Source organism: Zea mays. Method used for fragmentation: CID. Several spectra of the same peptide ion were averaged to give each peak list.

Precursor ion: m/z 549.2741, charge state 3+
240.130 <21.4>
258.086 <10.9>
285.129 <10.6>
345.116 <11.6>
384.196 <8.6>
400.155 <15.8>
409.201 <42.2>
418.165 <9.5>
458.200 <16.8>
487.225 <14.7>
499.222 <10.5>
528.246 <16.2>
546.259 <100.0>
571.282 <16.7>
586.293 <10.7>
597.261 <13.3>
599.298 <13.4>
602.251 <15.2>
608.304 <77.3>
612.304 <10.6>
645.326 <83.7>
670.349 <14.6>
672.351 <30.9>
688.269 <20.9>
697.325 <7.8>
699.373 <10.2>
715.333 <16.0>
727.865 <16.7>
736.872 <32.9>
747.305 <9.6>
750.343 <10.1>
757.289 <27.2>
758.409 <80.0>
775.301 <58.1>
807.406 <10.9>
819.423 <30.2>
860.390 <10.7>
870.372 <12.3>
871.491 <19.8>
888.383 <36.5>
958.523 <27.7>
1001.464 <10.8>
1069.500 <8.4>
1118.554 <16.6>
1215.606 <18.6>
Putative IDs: {"(+42.01)-MEKPC(+57.02)SLLVHFDK": "99%"}
Bonds covered: 11 of 12
Marked peaks:
- PC(+57.02) internal, 258.086
- HF internal, 285.129
- PC(+57.02)S internal, 345.116
- VHF internal, 384.196
- HFD internal, 400.155
- y3, 409.201
- PC(+57.02)SL internal, 458.200
- VHFD internal, 499.222
- b4, 528.246
- y4, 546.259
- PC(+57.02)SLL internal, 571.282
- y10-18^2+, 599.298
- y10^2+, 608.304
- y5, 645.326
- PC(+57.02)SLLV internal, 670.349
- y11^2+, 672.351
- b5, 688.269
- y12-18^2+, 727.865
- y12^2+, 736.872
- a6, 747.305
- b12^2+, 750.343
- b6-18, 757.289
- y6, 758.409
- b6, 775.301
- a7, 860.390
- b7-18, 870.372
- y7, 871.491
- b7, 888.383
- y8, 958.523
- b8, 1001.464
- y9, 1118.554
- y10, 1215.606